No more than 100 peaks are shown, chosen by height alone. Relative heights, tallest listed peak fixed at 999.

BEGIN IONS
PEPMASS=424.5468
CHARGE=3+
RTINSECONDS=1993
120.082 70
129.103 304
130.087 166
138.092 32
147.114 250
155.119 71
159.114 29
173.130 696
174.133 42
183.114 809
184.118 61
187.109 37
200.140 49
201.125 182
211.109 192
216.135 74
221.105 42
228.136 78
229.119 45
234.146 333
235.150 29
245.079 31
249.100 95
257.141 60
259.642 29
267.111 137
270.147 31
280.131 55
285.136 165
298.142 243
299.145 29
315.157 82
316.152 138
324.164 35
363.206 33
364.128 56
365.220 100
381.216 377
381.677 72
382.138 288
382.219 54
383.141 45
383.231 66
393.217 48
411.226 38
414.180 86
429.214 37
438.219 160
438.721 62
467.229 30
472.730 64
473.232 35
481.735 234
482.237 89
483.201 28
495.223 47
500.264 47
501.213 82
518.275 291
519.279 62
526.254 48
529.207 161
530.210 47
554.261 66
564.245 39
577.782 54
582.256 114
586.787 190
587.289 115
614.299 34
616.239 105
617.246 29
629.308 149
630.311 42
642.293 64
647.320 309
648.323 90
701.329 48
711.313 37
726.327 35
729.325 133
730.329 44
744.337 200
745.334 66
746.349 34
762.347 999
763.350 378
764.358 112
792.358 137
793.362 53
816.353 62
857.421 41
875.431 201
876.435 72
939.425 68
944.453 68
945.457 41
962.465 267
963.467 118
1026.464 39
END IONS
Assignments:
mz,ion
120.08,imm. F
129.10,y1-H2O
130.09,y1-NH3
147.11,y1
159.11,internal-VS-CO
173.13,internal-SL-CO
174.13,internal-SL-CO iso1
183.11,a2
184.12,a2 iso1
187.11,internal-VS
201.13,internal-SL
211.11,b2
216.14,y2-H2O
229.12,internal-LD
234.15,y2
235.15,y2 iso1
245.08,internal-DE
249.10,internal-EH-H2O
257.14,internal-HF-CO
259.64,y4++
267.11,internal-EH
280.13,internal-Q[-17.0265]VS-H2O
285.14,internal-HF
298.14,internal-Q[-17.0265]VS
299.15,internal-Q[-17.0265]VS iso1
315.16,y5-H2O++
316.15,internal-SLD
324.16,y5++
363.21,y3-H2O
364.13,internal-DEH-H2O
381.22,y3
381.68,y6++
382.14,internal-DEH
382.22,y3 iso1
383.14,internal-DEH iso1
411.23,internal-Q[-17.0265]VSL
414.18,internal-EHF
429.21,y7-H2O++
438.22,y7++
438.72,y7++ iso1
472.73,y8-H2O++
473.23,y8-H2O++ iso1
481.74,y8++
482.24,y8++ iso1
495.22,internal-LDEH
500.26,y4-H2O
501.21,internal-EHFS
518.28,y4
519.28,y4 iso1
529.21,internal-DEHF
530.21,internal-DEHF iso1
554.26,b10-H2O++
577.78,y10-H2O++
586.79,y10++
587.29,y10++ iso1
629.31,y5-H2O
630.31,y5-H2O iso1
647.32,y5
648.32,y5 iso1
744.34,y6-H2O
745.33,y6-H2O iso1
762.35,y6
763.35,y6 iso1
764.36,y6 iso2
857.42,y7-H2O
875.43,y7
876.44,y7 iso1
944.45,y8-H2O
945.46,y8-H2O iso1
962.47,y8
963.47,y8 iso1
Assignment: VQ[-17.0265]VSLDEHFSK (favoured)
Precursor neutral mass: 1270.619 Da

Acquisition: Enzyme used for proteolysis: trypsin. The instrument was Orbitrap Exploris 480, and the fragmentation method was HCD.